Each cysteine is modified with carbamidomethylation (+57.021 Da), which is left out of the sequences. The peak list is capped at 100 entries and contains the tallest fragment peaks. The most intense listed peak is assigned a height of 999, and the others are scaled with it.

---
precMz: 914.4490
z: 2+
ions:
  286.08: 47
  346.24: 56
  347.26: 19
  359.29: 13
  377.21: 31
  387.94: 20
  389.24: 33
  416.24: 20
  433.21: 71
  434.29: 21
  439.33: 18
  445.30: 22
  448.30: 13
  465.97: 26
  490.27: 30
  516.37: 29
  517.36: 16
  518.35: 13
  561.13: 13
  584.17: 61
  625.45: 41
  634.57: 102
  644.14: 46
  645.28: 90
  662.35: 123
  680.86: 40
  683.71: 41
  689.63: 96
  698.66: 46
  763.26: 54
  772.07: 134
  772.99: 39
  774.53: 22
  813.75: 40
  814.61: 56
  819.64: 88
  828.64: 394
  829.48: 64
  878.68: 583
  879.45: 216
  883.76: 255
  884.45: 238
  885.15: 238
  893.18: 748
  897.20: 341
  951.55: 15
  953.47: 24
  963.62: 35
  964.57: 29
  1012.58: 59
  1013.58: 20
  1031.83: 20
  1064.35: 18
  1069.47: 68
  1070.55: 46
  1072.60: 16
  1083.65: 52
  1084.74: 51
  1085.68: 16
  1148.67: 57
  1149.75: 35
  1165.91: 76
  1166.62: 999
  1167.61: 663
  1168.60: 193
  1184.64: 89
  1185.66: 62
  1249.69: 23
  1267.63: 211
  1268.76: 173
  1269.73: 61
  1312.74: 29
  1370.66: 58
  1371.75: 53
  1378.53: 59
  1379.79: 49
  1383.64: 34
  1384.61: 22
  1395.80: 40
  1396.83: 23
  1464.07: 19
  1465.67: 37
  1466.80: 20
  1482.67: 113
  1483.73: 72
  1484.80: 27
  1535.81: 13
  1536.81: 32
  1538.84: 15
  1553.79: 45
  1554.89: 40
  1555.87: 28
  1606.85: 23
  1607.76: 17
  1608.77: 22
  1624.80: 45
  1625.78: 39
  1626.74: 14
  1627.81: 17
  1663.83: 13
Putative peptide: (carb)-ELFQTPGHTEEAVAAGK
Estimated confidence: 0.90
Chemical formula: C79H122N22O28
Calculated monoisotopic mass: 1826.8799 Da
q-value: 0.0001
From protein: Proliferation marker protein Ki-67 (MKI67, P46013)
Precursor neutral mass: 1826.883 Da
Fragment assignments: 346.24 = y4+ | 445.30 = y5+ | 516.37 = y6+ | 774.53 = y8+ | 1012.58 = y10+ | 1069.47 = y11+ | 1166.62 = y12+ | 1267.63 = y13+ | 634.57 = y13++ | 1395.80 = y14+ | 772.07 = y15++ | 828.64 = y16++ | 286.08 = b2+ | 433.21 = b3+ | 662.35 = b5+ | 953.47 = b8+ | 1383.64 = b12+ | 1482.67 = b13+ | 1553.79 = b14+ | 1624.80 = b15+ | 1148.67 = y12-H2O+ | 1249.69 = y13-H2O+ | 689.63 = y14-H2O++ | 819.64 = y16-H2O++ | 1465.67 = b13-NH3+ | 1606.85 = b15-H2O+ | 645.28 = b5-NH3+ or y7+ | 434.29 = b3+ M+1 | 1013.58 = y10+ M+1 | 1070.55 = y11+ M+1 | 1149.75 = y12-H2O+ M+1 | 1167.61 = y12+ M+1 | 1268.76 = y13+ M+1 | 1384.61 = b12+ M+1 | 1396.83 = y14+ M+1 | 1466.80 = b13-NH3+ M+1 | 1483.73 = b13+ M+1 | 1554.89 = b14+ M+1 | 1625.78 = b15+ M+1

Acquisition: The study covers Homo sapiens and Mus musculus. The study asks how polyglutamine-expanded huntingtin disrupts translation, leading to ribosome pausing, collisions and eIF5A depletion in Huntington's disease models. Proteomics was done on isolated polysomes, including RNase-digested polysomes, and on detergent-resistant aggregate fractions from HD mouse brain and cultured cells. Sample conditions: method: CID, ion trap MS/MS peak list (MaxQuant). The proteins were cleaved with trypsin. Fragments were measured at unit resolution, so match them within 0.5 m/z.